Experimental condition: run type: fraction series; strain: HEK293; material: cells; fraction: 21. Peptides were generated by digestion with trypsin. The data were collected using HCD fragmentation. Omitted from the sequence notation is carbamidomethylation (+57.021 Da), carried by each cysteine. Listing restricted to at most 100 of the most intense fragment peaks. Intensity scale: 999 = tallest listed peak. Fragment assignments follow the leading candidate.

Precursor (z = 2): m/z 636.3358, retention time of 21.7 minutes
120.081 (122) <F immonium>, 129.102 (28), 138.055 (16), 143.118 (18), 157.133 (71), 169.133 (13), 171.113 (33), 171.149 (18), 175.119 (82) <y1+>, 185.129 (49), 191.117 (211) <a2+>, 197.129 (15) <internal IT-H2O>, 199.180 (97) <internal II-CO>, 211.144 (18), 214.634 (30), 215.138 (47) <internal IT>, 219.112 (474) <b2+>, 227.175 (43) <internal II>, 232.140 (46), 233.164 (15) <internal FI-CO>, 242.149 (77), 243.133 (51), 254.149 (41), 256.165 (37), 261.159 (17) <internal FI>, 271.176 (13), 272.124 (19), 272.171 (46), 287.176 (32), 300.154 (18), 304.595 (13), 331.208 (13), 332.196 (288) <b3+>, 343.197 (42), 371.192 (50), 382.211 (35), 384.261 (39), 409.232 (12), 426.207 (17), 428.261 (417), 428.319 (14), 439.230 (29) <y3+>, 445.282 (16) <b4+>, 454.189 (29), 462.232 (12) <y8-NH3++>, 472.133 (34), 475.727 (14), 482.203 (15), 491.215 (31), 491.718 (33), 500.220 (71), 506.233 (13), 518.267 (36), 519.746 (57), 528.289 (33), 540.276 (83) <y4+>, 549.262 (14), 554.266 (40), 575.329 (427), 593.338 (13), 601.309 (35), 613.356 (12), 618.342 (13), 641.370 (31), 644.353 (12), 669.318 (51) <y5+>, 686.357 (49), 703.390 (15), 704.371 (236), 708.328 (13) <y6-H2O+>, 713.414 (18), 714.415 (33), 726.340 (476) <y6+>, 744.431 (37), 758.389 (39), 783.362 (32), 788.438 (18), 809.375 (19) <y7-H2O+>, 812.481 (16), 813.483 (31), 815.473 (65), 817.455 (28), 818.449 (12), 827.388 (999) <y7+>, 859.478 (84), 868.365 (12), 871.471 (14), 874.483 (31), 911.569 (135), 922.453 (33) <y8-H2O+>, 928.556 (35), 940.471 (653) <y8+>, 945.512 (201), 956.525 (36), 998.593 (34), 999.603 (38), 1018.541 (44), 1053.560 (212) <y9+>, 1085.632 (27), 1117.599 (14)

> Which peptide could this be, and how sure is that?
AFIITGQ(deam)TYTR (99%)